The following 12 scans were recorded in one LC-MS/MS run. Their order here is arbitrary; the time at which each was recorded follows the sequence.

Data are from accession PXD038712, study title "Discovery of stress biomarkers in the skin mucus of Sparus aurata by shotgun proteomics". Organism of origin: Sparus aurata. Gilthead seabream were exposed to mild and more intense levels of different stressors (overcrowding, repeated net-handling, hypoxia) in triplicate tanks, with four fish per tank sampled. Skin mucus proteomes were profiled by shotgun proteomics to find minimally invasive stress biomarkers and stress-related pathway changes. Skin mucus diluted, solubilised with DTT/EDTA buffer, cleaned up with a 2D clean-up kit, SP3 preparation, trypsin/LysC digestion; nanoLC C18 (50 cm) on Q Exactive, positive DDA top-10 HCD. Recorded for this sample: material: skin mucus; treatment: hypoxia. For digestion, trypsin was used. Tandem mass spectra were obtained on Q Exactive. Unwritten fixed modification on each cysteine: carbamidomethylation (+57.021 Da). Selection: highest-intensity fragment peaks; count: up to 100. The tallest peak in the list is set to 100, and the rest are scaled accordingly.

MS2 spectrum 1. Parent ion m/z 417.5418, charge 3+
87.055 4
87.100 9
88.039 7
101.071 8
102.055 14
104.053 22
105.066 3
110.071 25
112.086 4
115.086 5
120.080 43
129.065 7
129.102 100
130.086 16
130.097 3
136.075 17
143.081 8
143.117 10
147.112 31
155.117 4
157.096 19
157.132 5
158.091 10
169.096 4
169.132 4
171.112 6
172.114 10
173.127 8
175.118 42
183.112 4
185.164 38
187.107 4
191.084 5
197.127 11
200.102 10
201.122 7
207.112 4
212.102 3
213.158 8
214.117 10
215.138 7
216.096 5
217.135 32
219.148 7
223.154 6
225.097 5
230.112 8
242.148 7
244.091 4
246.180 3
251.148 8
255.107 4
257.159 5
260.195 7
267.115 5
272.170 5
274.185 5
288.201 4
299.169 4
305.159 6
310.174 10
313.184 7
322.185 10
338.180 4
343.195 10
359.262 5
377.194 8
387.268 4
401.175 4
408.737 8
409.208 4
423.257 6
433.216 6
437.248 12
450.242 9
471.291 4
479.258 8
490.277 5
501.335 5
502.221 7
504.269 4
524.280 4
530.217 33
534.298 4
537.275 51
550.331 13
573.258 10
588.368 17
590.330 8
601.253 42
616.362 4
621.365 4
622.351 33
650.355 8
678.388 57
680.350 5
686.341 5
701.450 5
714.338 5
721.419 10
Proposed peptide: DREEALSQFR (99%)
Identified fragments: a1 = 88.039, Q immonium = 101.071, E immonium = 102.055, R-NH3 immonium = 112.086, F immonium = 120.080, y1-NH3 = 158.091, y1 = 175.118, b2-NH3 = 255.107, y2-NH3 = 305.159, y2 = 322.185, b3 = 401.175, y3-NH3 = 433.216, y3 = 450.242, a4 = 502.221, b4 = 530.217, y4 = 537.275, a5 = 573.258, b5 = 601.253, y5 = 650.355, a6 = 686.341, b6 = 714.338
RT (min): 46.8

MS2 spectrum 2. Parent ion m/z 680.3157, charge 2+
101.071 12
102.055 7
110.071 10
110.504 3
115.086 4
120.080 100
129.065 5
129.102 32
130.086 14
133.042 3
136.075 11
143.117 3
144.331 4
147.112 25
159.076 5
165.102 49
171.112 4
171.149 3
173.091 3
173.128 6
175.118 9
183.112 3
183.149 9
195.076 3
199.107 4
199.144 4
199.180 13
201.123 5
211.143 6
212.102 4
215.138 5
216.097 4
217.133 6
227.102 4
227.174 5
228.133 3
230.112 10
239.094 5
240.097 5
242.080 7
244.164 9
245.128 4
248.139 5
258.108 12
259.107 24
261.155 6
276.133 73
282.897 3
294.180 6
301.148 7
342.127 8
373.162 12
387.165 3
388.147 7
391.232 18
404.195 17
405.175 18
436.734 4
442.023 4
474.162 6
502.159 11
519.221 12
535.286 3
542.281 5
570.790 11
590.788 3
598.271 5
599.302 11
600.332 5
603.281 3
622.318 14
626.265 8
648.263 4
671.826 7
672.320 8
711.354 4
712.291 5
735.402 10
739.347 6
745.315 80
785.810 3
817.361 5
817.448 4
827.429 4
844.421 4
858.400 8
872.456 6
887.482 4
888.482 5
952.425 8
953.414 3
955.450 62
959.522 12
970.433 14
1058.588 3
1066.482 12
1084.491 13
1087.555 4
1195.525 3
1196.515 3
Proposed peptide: FQEPLPEDCPK (99%)
Identified fragments: Q immonium = 101.071, E immonium = 102.055, F immonium = 120.080, y1-H2O = 129.102, y1-NH3 = 130.086, C(cam) immonium = 133.042, y1 = 147.112, internal PL-CO = 183.149, internal EP-CO = 199.107, internal PL = 211.143, internal EP = 227.102, internal QE-CO = 230.112, internal QE-H2O = 240.097, y2 = 244.164, a2 = 248.139, internal QE = 258.108, b2-NH3 = 259.107, b2 = 276.133, internal PED = 342.127, y6^2 = 373.162, b3-H2O = 387.165, b3-NH3 = 388.147, y3 = 404.195, b3 = 405.175, internal PEDC = 502.159, y4 = 519.221, y10-NH3^2 = 598.271, y5 = 648.263, internal PLPEDC = 712.291, y6 = 745.315, y7 = 858.400, y8 = 955.450, y9-H2O = 1066.482, y9 = 1084.491
Likely also present: YGGPNHISGSPFK, 2+, precursor 680.84. Ions: y2 = 294.180, y3 = 391.232, y5 = 535.286, y6 = 622.318, b6 = 626.265, y7 = 735.402, b7 = 739.347, y8 = 872.456, b10 = 970.433
RT (min): 53.0

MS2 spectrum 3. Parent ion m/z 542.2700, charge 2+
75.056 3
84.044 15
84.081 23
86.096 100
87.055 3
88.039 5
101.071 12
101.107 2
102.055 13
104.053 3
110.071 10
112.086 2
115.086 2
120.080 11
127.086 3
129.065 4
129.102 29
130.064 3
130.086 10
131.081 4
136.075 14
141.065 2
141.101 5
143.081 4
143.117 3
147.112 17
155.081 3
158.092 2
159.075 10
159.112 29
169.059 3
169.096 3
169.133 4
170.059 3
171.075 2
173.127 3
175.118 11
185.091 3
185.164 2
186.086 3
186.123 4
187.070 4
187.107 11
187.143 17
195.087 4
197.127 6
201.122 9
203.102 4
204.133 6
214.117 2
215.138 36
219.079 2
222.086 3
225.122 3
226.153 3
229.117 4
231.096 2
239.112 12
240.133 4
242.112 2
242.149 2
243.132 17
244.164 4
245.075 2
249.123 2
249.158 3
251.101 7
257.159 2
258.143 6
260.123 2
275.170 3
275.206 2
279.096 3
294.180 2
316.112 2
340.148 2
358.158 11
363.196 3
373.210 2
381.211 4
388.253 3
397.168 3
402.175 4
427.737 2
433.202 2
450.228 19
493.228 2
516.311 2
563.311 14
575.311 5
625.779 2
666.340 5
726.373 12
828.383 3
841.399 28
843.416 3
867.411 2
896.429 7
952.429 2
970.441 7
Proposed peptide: LEDYISTSR (99%)
Identified fragments: E-H2O immonium = 84.044, L/I immonium = 86.096, D immonium = 88.039, E immonium = 102.055, R-NH3 immonium = 112.086, Y immonium = 136.075, y1-NH3 = 158.092, y1 = 175.118, a2 = 215.138, b2-H2O = 225.122, b2 = 243.132, b3-H2O = 340.148, b3 = 358.158, y3 = 363.196, y4-NH3 = 433.202, y4 = 450.228, y5 = 563.311, y6 = 726.373, y7 = 841.399, y8-H2O = 952.429, y8 = 970.441
RT (min): 44.5

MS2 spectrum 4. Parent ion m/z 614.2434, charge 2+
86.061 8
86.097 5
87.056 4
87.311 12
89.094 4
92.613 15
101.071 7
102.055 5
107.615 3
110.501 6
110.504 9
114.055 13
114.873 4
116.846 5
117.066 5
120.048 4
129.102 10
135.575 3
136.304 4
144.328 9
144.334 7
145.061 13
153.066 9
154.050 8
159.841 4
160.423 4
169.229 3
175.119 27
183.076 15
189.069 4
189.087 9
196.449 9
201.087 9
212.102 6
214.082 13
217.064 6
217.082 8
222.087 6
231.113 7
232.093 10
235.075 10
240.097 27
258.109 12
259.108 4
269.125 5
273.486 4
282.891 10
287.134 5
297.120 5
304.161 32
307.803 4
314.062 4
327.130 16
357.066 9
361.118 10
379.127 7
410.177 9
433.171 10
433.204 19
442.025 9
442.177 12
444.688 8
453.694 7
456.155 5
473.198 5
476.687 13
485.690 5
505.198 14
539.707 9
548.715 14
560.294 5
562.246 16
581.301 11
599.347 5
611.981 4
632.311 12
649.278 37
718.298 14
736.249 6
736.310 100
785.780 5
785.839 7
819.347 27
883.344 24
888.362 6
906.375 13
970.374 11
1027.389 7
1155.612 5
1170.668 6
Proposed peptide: [Acetyl]-ASGSM[Oxidation]SSEEER (99%)
Identified fragments: a1 = 86.061, E immonium = 102.055, b1 = 114.055, internal SG-CO = 117.066, internal SG = 145.061, y1 = 175.119, b2-H2O = 183.076, internal SE-CO = 189.087, b2 = 201.087, internal SGS-H2O = 214.082, internal SM[Oxidation]-H2O = 217.064, internal SE = 217.082, internal SGS = 232.093, internal SM[Oxidation] = 235.075, b3-H2O = 240.097, b3 = 258.109, y2-NH3 = 287.134, y2 = 304.161, b4-H2O = 327.130, internal SGSM[Oxidation] = 379.127, y7-CH4SO^2 = 410.177, y7-H2O^2 = 433.171, y3 = 433.204, y7^2 = 442.177, y8-CH4SO^2 = 453.694, y8-H2O^2 = 476.687, y8^2 = 485.690, y9-H2O^2 = 505.198, y10-H2O^2 = 548.715, y4 = 562.246, y5 = 649.278, y6-H2O = 718.298, y6 = 736.310, y7-CH4SO = 819.347, y7 = 883.344, y8-CH4SO = 906.375, y8 = 970.374, y9 = 1027.389
RT (min): 19.7

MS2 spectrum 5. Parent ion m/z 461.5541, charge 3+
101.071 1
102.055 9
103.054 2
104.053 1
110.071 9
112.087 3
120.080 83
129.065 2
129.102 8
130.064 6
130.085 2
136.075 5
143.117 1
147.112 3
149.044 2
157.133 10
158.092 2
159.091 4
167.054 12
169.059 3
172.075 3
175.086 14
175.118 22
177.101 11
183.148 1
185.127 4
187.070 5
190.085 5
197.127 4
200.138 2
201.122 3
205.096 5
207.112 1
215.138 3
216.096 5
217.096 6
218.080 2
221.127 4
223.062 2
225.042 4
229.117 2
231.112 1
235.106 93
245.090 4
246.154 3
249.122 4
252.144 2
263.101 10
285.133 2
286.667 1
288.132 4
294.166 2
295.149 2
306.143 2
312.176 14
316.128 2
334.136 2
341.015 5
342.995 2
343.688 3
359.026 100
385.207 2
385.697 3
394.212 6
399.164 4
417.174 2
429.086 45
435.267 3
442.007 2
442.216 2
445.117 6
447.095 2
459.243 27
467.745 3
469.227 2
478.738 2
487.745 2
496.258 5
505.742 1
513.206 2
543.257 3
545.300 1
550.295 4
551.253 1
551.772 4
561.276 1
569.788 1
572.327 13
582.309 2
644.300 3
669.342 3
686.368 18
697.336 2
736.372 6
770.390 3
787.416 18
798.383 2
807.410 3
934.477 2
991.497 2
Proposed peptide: DFEGFTNLFHR (99%)
Identified fragments: E immonium = 102.055, H immonium = 110.071, R-NH3 immonium = 112.087, F immonium = 120.080, y1-NH3 = 158.092, internal EG-H2O = 169.059, y1 = 175.118, internal GF-CO = 177.101, internal EG = 187.070, internal GF = 205.096, internal TN = 216.096, internal FT-CO = 221.127, internal FT-H2O = 231.112, a2 = 235.106, b2-H2O = 245.090, internal FT = 249.122, b2 = 263.101, internal FH = 285.133, y4^2 = 286.667, internal GFT-H2O = 288.132, y2-H2O = 294.166, y2-NH3 = 295.149, internal GFT = 306.143, y2 = 312.176, internal FEG-H2O = 316.128, internal FEG = 334.136, y5^2 = 343.688, y6-H2O^2 = 385.207, y6-NH3^2 = 385.697, y6^2 = 394.212, y3-NH3 = 442.216, y3 = 459.243, y7^2 = 467.745, y8-NH3^2 = 487.745, y8^2 = 496.258, y9-H2O^2 = 551.772, y4 = 572.327, y5-NH3 = 669.342, y5 = 686.368, y6-NH3 = 770.390, y6 = 787.416, y7 = 934.477, y8 = 991.497
RT (min): 127.2

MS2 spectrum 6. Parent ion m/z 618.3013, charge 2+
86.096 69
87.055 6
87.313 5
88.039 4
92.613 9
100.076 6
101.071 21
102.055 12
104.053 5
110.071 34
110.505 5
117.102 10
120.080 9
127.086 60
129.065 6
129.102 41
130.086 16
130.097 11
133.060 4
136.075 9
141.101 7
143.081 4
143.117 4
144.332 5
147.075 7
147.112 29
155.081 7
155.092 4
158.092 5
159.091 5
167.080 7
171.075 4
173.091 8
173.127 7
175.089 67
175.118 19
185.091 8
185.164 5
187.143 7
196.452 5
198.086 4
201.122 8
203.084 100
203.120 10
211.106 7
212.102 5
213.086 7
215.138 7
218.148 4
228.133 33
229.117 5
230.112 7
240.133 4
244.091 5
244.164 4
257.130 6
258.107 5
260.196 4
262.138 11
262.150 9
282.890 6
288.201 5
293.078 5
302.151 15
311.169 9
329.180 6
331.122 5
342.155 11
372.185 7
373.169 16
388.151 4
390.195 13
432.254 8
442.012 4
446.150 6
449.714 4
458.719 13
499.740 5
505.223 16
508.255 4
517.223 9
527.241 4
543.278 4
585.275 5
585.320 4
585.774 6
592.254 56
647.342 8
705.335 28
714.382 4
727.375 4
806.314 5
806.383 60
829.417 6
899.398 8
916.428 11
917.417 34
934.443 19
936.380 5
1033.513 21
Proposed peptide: AMVQTISDQDK (99%)
Identified fragments: L/I immonium = 86.096, D immonium = 88.039, Q immonium = 101.071, M immonium = 104.053, y1-H2O = 129.102, y1-NH3 = 130.086, y1 = 147.112, internal IS-CO = 173.127, a2 = 175.089, internal TI-CO = 187.143, internal IS = 201.122, b2 = 203.084, internal QT-H2O = 212.102, internal TI = 215.138, internal VQ = 228.133, internal QT = 230.112, internal DQ = 244.091, y2 = 262.138, b3 = 302.151, internal VQT-H2O = 311.169, internal VQT = 329.180, internal SDQ = 331.122, y3-H2O = 372.185, y3-NH3 = 373.169, y3 = 390.195, internal SDQD = 446.150, y8-H2O^2 = 458.719, y4 = 505.223, y9-H2O^2 = 508.255, y5 = 592.254, y6 = 705.335, y7 = 806.383, y8-H2O = 916.428, y8-NH3 = 917.417, y8 = 934.443, y9 = 1033.513
RT (min): 33.2

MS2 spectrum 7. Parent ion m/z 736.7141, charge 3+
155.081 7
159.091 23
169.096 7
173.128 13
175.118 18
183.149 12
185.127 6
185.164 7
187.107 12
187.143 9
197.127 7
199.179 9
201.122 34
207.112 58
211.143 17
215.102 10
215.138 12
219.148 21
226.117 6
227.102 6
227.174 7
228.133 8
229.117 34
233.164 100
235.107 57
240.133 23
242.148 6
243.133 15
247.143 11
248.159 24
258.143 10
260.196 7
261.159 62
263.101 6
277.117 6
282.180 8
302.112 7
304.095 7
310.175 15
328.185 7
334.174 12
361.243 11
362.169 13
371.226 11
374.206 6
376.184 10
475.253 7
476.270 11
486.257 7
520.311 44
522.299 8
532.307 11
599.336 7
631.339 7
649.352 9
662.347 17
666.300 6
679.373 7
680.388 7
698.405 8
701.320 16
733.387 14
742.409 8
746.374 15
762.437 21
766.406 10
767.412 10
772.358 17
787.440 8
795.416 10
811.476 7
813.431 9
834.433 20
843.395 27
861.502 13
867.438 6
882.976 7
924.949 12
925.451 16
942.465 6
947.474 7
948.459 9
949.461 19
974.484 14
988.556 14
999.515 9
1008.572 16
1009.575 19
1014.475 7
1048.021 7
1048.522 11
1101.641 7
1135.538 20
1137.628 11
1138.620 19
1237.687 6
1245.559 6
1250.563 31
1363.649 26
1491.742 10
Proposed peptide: IFVDIEKLDWDTAWDLTK (99%)
Identified fragments: W immonium = 159.091, a2 = 233.164, y2 = 248.159, b2 = 261.159, internal VDI = 328.185, y3 = 361.243, internal FVD = 362.169, internal IEK = 371.226, b4 = 475.253, y4 = 476.270, internal DIEK = 486.257, y5 = 662.347, y6 = 733.387, y12^2 = 746.374, y7 = 834.433, y14^2 = 867.438, y15^2 = 924.949, y15^2 M+1 = 925.451, y8 = 949.461, y16^2 = 974.484, y17^2 = 1048.021, y17^2 M+1 = 1048.522, y9 = 1135.538, y10 = 1250.563, y11 = 1363.649, y12 = 1491.742
RT (min): 146.3

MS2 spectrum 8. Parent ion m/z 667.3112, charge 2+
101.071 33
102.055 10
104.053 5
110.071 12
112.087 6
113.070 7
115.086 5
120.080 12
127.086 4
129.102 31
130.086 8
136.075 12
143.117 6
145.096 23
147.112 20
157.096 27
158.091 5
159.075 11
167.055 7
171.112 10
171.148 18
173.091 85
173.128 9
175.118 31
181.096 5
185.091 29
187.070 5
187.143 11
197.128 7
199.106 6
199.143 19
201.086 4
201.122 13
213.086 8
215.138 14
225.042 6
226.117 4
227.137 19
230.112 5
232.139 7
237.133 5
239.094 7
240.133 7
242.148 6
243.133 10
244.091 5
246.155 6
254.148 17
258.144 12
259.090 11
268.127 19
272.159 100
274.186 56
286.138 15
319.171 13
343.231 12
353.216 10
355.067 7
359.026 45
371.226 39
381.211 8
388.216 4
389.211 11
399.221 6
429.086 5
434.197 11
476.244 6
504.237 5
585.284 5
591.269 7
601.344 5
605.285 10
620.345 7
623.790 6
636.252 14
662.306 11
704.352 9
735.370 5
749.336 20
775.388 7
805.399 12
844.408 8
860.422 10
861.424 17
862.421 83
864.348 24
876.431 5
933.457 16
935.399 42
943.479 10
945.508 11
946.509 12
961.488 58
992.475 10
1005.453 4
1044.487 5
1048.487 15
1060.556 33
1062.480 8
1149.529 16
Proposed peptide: SPTLADLSDDSGR (90%)
Identified fragments: R-NH3 immonium = 112.087, a2 = 157.096, y1-NH3 = 158.091, y1 = 175.118, b2 = 185.091, y2 = 232.139, a3 = 258.144, b3-H2O = 268.127, b3 = 286.138, y3 = 319.171, a4 = 371.226, b4-H2O = 381.211, b4 = 399.221, y4 = 434.197, b6 = 585.284, y12^2 = 623.790, y6 = 636.252, y7 = 749.336, y9 = 935.399, y10 = 1048.487, y11 = 1149.529
RT (min): 63.3

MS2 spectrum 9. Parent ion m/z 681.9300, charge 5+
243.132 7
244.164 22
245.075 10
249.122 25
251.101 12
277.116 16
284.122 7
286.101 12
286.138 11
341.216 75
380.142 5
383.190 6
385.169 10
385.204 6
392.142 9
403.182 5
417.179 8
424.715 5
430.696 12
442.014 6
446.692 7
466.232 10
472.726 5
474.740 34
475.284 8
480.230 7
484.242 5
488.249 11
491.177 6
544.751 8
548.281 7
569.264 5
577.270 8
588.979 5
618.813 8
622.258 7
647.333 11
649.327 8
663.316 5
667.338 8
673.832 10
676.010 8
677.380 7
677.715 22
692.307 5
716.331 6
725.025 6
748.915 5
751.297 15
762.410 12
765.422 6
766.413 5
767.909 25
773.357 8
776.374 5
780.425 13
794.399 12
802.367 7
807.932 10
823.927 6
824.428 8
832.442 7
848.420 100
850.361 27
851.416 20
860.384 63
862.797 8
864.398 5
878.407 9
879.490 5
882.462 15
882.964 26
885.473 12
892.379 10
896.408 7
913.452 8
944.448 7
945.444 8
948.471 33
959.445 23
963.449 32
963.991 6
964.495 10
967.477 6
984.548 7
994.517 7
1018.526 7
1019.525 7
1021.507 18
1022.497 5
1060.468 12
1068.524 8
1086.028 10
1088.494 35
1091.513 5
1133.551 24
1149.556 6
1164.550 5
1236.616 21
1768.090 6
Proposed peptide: SGFERPADVEFEDYTQGIKPATSDSSLHPPK (99%)
Identified fragments: y2 = 244.164, internal PAD = 284.122, internal ADV = 286.138, y3 = 341.216, internal DYT = 380.142, internal PADV = 383.190, internal FED = 392.142, internal DSSL = 403.182, b8^2 = 430.696, b9^2 = 480.230, y9^2 = 484.242, b10^2 = 544.751, b5 = 577.270, y12^2 = 618.813, y7 = 765.422, y15^2 = 767.909, b8 = 860.384, y17^2 = 882.462, y17^2 M+1 = 882.964, b9 = 959.445, y18^2 = 963.991, y18^2 M+1 = 964.495, y9 = 967.477, y19^2 = 1021.507, y10 = 1068.524, y20^2 = 1086.028, b10 = 1088.494, y12 = 1236.616
Likely also present: IDHSLTIVDTPGFGDTGGIK, 3+, precursor 681.69. Ions: y5 = 475.284, y7 = 647.333, b6 = 667.338, b7 = 780.425, y8 = 794.399, y9 = 851.416, b8 = 879.490, y10 = 948.471, b9 = 994.517, y12 = 1164.550
RT (min): 106.7

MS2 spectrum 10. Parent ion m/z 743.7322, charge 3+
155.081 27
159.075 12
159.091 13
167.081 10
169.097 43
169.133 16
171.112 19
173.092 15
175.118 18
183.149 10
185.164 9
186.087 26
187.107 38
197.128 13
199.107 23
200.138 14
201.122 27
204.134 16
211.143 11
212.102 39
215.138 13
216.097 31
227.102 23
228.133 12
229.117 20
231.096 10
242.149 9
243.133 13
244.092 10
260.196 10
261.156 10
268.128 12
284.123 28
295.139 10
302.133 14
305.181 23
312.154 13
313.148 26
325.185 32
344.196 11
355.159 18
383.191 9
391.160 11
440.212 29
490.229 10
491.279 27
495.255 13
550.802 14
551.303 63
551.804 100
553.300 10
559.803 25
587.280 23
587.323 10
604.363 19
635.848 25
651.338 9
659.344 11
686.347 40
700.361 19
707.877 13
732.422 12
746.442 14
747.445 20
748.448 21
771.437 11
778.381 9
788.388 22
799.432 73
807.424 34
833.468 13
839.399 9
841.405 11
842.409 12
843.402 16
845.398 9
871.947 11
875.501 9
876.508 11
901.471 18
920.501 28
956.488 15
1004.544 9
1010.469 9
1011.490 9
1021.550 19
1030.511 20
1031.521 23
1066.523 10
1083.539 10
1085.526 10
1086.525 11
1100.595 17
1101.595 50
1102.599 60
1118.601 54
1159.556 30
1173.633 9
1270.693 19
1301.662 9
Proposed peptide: IPVQDFVPNTPTSTQISVTGK (99%)
Identified fragments: a2 = 183.149, y2-NH3 = 187.107, y2 = 204.134, b2 = 211.143, internal PNT-H2O = 295.139, y3 = 305.181, internal PNT = 313.148, internal PVQ = 325.185, internal FVP = 344.196, internal QDF = 391.160, internal PVQD = 440.212, internal VQDF = 490.229, y5 = 491.279, y11-H2O^2 = 550.802, b5 = 553.300, y11^2 = 559.803, internal PVQDF = 587.280, y6 = 604.363, internal PVQDFV = 686.347, b6 = 700.361, y7 = 732.422, a7 = 771.437, b7 = 799.432, y8 = 833.468, y9 = 920.501, y10 = 1021.550, y11-H2O = 1100.595, y11 = 1118.601
RT (min): 110.2

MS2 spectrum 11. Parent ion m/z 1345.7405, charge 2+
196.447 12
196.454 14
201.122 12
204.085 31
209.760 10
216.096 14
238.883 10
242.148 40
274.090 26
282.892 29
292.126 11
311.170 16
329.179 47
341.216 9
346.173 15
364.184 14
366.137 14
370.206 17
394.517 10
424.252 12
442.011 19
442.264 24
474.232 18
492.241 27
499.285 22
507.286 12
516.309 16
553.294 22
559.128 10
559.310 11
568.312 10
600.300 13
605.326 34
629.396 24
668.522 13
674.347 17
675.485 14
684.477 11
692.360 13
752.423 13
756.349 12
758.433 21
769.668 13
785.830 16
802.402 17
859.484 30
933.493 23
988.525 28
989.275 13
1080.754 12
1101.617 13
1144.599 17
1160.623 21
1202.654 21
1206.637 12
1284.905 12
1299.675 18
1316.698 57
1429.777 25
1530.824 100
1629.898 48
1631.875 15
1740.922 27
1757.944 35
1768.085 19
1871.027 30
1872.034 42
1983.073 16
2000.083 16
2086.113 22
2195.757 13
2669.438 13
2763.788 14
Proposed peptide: YSLQLSQLQVTINTLETELQQLK (99%)
Identified fragments: internal SL = 201.122, internal SQ = 216.096, internal LQ = 242.148, internal SLQ-H2O = 311.170, internal SLQ = 329.179, internal LQV = 341.216, b3-H2O = 346.173, b3 = 364.184, internal QLQ = 370.206, internal SLQL = 442.264, b4-H2O = 474.232, b4 = 492.241, y4-NH3 = 499.285, y4 = 516.309, b5 = 605.326, y5 = 629.396, b6-H2O = 674.347, b6 = 692.360, y6 = 758.433, b7-H2O = 802.402, y7 = 859.484, b8 = 933.493, y8 = 988.525, y9 = 1101.617, b10 = 1160.623, y10 = 1202.654, y11-NH3 = 1299.675, y11 = 1316.698, y12 = 1429.777, y13 = 1530.824, y14 = 1629.898, y15-NH3 = 1740.922, y15 = 1757.944, y16 = 1871.027, y16 M+1 = 1872.034, y18 = 2086.113
RT (min): 153.3

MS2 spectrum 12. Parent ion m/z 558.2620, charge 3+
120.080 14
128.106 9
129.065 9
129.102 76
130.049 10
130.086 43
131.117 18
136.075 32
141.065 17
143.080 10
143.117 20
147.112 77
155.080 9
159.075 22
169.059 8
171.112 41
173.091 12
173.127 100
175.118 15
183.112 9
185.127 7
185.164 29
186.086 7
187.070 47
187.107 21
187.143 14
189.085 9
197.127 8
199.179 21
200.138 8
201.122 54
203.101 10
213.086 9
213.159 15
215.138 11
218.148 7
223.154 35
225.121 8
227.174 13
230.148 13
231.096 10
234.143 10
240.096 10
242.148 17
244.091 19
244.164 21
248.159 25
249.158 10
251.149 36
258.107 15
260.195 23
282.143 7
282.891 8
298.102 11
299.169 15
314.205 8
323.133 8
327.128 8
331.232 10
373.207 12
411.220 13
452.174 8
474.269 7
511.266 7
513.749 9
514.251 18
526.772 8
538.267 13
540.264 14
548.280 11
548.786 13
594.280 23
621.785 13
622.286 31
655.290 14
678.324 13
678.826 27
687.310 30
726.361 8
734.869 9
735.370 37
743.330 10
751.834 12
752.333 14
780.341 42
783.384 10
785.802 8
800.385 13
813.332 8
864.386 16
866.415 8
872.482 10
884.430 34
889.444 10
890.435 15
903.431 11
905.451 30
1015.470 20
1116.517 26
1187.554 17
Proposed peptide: LGEGEATMTKDEYTK (99%)
Identified fragments: y1-H2O = 129.102, y1-NH3 = 130.086, Y immonium = 136.075, a2 = 143.117, y1 = 147.112, b2 = 171.112, y2-H2O = 230.148, internal GEA-H2O = 240.096, internal GEG = 244.091, y2 = 248.159, internal GEA = 258.107, b3-H2O = 282.143, y3 = 411.220, y4 = 540.264, y10^2 = 594.280, y5 = 655.290, y12^2 = 687.310, y13^2 = 751.834, y13^2 M+1 = 752.333, y14^2 = 780.341, y6 = 783.384, y7-H2O = 866.415, y7 = 884.430, y8 = 1015.470, y9 = 1116.517, y10 = 1187.554
RT (min): 36.3